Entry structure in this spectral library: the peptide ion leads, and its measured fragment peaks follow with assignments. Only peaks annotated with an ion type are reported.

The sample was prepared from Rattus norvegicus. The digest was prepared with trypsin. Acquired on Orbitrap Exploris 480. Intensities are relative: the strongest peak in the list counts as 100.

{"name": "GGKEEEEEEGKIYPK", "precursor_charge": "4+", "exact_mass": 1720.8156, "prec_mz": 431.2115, "peakList": [[129.1023,100,"y1-H2O"],[147.1129,34,"y1"],[244.1657,33,"y2"],[136.0757,14,"imm(Y)"],[945.5037,10,"y8-H2O"],[407.2306,9,"y3"],[816.4609,8,"y7-H2O"],[372.1880,6,"b4"],[501.2305,6,"b5"],[1074.5463,6,"y9-H2O"],[520.3143,6,"y4"],[705.4324,6,"y6"],[353.2181,6,"y6++"]]}
Match probability: 99%